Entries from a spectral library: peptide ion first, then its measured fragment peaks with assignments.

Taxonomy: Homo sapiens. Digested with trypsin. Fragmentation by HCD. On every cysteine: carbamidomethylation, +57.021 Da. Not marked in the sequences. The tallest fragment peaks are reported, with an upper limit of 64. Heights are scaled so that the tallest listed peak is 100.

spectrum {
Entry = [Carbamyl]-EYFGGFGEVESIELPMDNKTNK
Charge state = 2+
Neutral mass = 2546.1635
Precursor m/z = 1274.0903
#m/z (Th)	Abundance	label
120.081	12	immonium F
129.102	9	y1-H2O
136.076	21	immonium Y
145.061	6	a1
147.113	4	y1
173.056	32	b1
205.098	5	internal-FG
243.145	5	y2-H2O
261.155	7	y2
262.118	13	internal-FGG
283.144	6
286.139	5	internal-GEV
334.139	7	internal-FGE
336.119	65	b2
344.127	7	internal-PMD
362.203	15	y3
368.160	8	internal-YFG
381.191	8
420.187	4
425.181	8	internal-YFGG
430.171	5
448.181	9
455.191	4	a3
458.171	5	internal-PMDN
465.175	6	b3-H2O
483.186	23	b3
490.297	11	y4
522.196	4	b4-H2O
523.179	6
540.209	18	b4
544.254	8
547.250	5
569.234	7	a5
586.265	27	internal-PMDNK
587.313	5	y5-NH3
595.251	5
597.229	31	b5
604.340	31	y5
687.312	6	internal-PMDNKT
719.367	12	y6
744.294	7	b6
758.313	7
802.345	5
929.449	12	y8-H2O
930.438	22	y8-NH3
947.460	100	y8
987.430	5
1043.527	7	y9-NH3
1060.546	25	y9
1172.576	6
1189.587	14	y10
1190.590	17	y10 M+1
1302.671	6	y11
1303.673	10	y11 M+1
1389.706	14	y12
1390.705	25
1501.746	5
1502.723	5
1518.746	14	y13
1519.748	20	y13 M+1
1617.803	8	y14
1618.818	14	y14 M+1
1803.867	7	y16
1804.883	12	y16 M+1
}
Conf.: near certain

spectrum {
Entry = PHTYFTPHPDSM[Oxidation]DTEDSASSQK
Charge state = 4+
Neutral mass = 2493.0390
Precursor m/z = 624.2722
#m/z (Th)	Abundance	label
110.072	15	immonium H
129.103	5	y1-H2O
147.114	4	y1
159.077	5	internal-SA
166.062	19
189.088	5
199.073	11
203.068	5	internal-DS
207.125	14	a2
216.100	4	internal-SQ
225.044	4
235.099	5
235.121	100	b2
237.125	13	internal-TY-CO
239.097	21
258.148	11	y2-NH3
265.119	5	internal-TY
295.013	12
295.105	14
336.169	4	b3
362.207	20	y3
369.124	11
449.239	54	y4
450.234	11
491.237	5	b8^2+
499.233	5	b4
511.898	6
512.236	6
515.227	12
518.242	4
520.278	39	y5
521.227	5
521.564	10
527.233	6
533.233	12
542.566	10
548.568	11	b14^3+
549.244	5
561.231	13
585.912	5
607.309	51	y6
608.304	20
631.791	18	b11-H2O^2+
640.793	16	b11^2+
646.300	11	b5
704.322	14	y7-H2O
705.308	29	y7-NH3
714.308	15	b12^2+
714.813	16	b12^2+ M+1
722.337	92	y7
723.330	38
729.338	12	b6-H2O
747.353	5	b6
762.823	11	b13-H2O^2+
771.830	28	b13^2+
790.845	4
813.344	17	b14-H2O^2+
822.345	5	b14^2+
833.371	15	y8-H2O
834.363	5	y8-NH3
851.378	35	y8
852.371	22
887.368	9
981.452	14
}
Conf.: near certain

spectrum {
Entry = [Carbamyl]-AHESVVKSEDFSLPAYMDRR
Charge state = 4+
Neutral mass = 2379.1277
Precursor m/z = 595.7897
#m/z (Th)	Abundance	label
120.080	14	immonium F
129.102	83
131.045	11
147.113	8
159.040	11
159.092	12
166.114	21	y2^2+
175.119	25	y1
181.108	8
189.087	17	internal-ES-CO
207.113	10	internal-FS-CO
209.103	20
217.082	15	internal-ES
235.083	8
235.107	10	internal-FS
252.109	30	b2
261.156	7
267.108	10	internal-HE
298.139	10
331.220	32	y2
332.109	14	internal-SED
338.145	9
362.203	13
381.151	22	b3
446.210	11	y7-NH3^2+
450.173	13	b4-H2O
453.208	8	internal-HESV
454.723	40	y7^2+
468.183	31	b4
499.261	16
506.235	9
511.264	10	y8^2+
549.240	35	b5-H2O
552.277	8
554.781	21	y9^2+
567.248	16	b5
567.528	11
572.278	13	y14^3+
578.227	14	internal-PAYMD
623.317	7
628.315	84	y10^2+
666.320	10	b6
667.334	11	y17^3+
685.341	13
685.828	42	y11^2+
710.682	11
719.862	16
741.344	8	y12-H2O^2+
750.350	28	y12^2+
763.380	20
784.862	9	y13-H2O^2+
793.866	100	y13^2+
798.424	15
814.400	7
857.914	25	y14^2+
858.412	29	y14^2+ M+1
878.405	7
890.431	8	y7-H2O
891.413	28	y7-NH3
897.494	8
907.444	9	y15^2+
907.950	11	y15^2+ M+1
908.443	17	y7
1034.551	10
}
Conf.: near certain

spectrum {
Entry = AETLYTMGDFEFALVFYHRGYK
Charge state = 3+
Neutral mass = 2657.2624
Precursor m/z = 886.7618
#m/z (Th)	Abundance	label
120.081	6	immonium F
136.076	19	immonium Y
155.082	10
173.092	28	a2
187.144	31	internal-TL-CO
195.077	6
201.087	52	b2
213.087	15
215.139	17	internal-TL
235.108	6
249.160	5
258.108	7
265.118	6	internal-YT
266.114	7
284.124	88	b3-H2O
302.135	69	b3
326.171	6
360.192	12	internal-TLY-H2O
364.150	5
367.198	7	y3
369.214	29
378.203	8	internal-TLY
387.224	10	a4
397.209	40	b4-H2O
415.219	15	b4
447.186	5
461.240	7	internal-EFAL
465.198	5
515.252	7
523.300	9	y4
532.275	10
533.266	8
550.288	8	a5
560.272	14	b5-H2O
578.285	8	b5
643.309	5
660.359	14	y5
661.323	11	b6-H2O
743.020	6
792.362	7	b7-H2O
814.067	6
814.399	10
823.422	17	y6
838.933	25	y13^2+
881.094	5	precursor-NH3^3+
896.446	10	y14^2+
915.952	6	y15-H2O^2+
916.452	8	y15-NH3^2+
924.958	72	y15^2+
970.489	30	y7
977.460	7
990.479	51	y16^2+
1032.002	8	y17-H2O^2+
1032.497	13	y17-NH3^2+
1041.004	99	y17^2+
1058.480	5
1069.559	15	y8
1113.530	19	y18-H2O^2+
1122.534	100	y18^2+
1170.575	6
1179.074	15	y19^2+
1182.645	8	y9
1229.604	13	y20^2+
1253.681	6	y10
}
Conf.: near certain